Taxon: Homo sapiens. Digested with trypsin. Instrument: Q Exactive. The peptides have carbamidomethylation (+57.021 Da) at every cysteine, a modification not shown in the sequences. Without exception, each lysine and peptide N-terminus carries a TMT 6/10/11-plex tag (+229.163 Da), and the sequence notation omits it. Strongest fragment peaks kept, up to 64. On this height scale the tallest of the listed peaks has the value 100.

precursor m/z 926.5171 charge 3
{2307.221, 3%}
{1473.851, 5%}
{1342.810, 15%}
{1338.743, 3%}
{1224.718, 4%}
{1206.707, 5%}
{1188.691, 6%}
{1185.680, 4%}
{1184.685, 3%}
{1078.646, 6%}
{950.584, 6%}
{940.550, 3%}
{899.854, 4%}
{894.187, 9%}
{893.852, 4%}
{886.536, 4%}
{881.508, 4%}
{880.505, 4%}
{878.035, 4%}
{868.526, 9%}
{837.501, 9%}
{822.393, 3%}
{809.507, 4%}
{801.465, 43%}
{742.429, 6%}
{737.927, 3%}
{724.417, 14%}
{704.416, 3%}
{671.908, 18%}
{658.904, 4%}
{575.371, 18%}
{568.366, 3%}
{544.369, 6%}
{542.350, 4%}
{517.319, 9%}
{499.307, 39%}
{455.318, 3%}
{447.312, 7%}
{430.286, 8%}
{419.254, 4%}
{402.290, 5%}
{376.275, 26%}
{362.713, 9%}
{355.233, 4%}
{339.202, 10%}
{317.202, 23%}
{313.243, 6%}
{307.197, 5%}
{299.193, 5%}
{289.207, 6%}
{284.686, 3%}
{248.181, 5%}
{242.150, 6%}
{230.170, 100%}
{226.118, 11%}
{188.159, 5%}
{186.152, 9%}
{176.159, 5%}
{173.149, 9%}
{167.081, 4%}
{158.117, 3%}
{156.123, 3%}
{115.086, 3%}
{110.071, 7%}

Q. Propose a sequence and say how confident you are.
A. SLS[Phospho]PQLLQQMPSKPEGAAK
P(correct): 99%

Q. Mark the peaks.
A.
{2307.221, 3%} none
{1473.851, 5%} y10
{1342.810, 15%} y9
{1338.743, 3%} none
{1224.718, 4%} none
{1206.707, 5%} b9-98
{1188.691, 6%} none
{1185.680, 4%} none
{1184.685, 3%} none
{1078.646, 6%} b8-98
{950.584, 6%} b7-98
{940.550, 3%} none
{899.854, 4%} none
{894.187, 9%} prec-98^3+i
{893.852, 4%} prec-98^3
{886.536, 4%} none
{881.508, 4%} none
{880.505, 4%} none
{878.035, 4%} none
{868.526, 9%} none
{837.501, 9%} b6-98
{822.393, 3%} b5
{809.507, 4%} none
{801.465, 43%} y6
{742.429, 6%} none
{737.927, 3%} none
{724.417, 14%} b5-98
{704.416, 3%} y5
{671.908, 18%} y9^2
{658.904, 4%} none
{575.371, 18%} y4
{568.366, 3%} none
{544.369, 6%} none
{542.350, 4%} int PSK
{517.319, 9%} none
{499.307, 39%} b3-98
{455.318, 3%} int KP
{447.312, 7%} y2
{430.286, 8%} b2
{419.254, 4%} none
{402.290, 5%} a2
{376.275, 26%} y1
{362.713, 9%} none
{355.233, 4%} int QLL
{339.202, 10%} int PQL
{317.202, 23%} b1
{313.243, 6%} none
{307.197, 5%} none
{299.193, 5%} none
{289.207, 6%} a1
{284.686, 3%} none
{248.181, 5%} none
{242.150, 6%} int QL
{230.170, 100%} tag ion
{226.118, 11%} int PQ
{188.159, 5%} none
{186.152, 9%} none
{176.159, 5%} none
{173.149, 9%} none
{167.081, 4%} none
{158.117, 3%} none
{156.123, 3%} none
{115.086, 3%} none
{110.071, 7%} none

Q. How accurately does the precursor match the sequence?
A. Theory gives m/z 926.5128; the error is then +4.6 ppm.